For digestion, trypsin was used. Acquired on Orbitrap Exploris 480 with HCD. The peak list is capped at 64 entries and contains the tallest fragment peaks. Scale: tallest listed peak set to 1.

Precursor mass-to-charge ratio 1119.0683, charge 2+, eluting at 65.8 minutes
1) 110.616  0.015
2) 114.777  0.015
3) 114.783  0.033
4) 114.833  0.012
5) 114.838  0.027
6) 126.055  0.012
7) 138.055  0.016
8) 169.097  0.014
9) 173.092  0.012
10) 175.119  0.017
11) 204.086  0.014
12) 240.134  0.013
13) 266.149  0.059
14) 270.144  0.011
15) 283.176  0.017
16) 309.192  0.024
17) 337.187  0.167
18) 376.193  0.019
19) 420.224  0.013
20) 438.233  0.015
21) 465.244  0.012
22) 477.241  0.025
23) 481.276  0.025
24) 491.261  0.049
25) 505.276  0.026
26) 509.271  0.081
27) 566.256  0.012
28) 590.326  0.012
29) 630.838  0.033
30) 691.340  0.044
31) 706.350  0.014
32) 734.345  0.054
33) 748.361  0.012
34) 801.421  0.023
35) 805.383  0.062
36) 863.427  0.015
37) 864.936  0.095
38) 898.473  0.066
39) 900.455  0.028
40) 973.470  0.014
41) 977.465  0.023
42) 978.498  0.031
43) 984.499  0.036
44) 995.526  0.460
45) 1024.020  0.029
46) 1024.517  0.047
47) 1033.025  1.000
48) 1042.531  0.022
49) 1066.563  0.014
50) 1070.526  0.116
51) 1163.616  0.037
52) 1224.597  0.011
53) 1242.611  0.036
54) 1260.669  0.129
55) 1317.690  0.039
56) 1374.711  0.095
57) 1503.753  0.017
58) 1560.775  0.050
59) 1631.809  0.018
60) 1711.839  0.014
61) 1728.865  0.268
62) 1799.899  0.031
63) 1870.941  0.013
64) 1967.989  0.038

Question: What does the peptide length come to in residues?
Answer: Length: 24 residues.

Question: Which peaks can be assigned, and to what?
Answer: 1033.03 y_22^2+ | 995.53 y_9 | 1728.87 y_18 | 337.19 APPA internal | 1260.67 y_12 | 1374.71 y_14 | 864.94 y_18^2+ | 509.27 b_6 | 898.47 y_8 | 266.15 APP internal | 1560.78 y_16 | 491.26 b_6-18 | 1024.52 y_22-17^2+ | 1317.69 y_13 | 1967.99 y_21 | 1163.62 y_11 | 984.50 y_21^2+ | 1242.61 b_15 | 630.84 y_12^2+ | 978.50 y_9-17 | 1799.90 y_19 | 1024.02 y_22-18^2+ | 900.46 y_19^2+ | 505.28 PPAAPA internal | 481.28 a_6 | 477.24 y_4 | 801.42 y_7 | 977.47 b_12 | 376.19 y_3 | 1631.81 y_17 | 1503.75 y_15 | 175.12 y_1 | 438.23 b_5 | 863.43 b_10 | 169.10 AP internal | 1066.56 y_10 | 1711.84 y_18-17 | 240.13 PAA internal | 420.22 b_5-18 | 1870.94 y_20 | 590.33 y_5 | 173.09 b_2 | 465.24 PAAPAG internal | 270.14 b_3 | 1224.60 b_15-18

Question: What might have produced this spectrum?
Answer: TAPPAAPAGEGGPPAPPPNLTSNR (prob. 99%)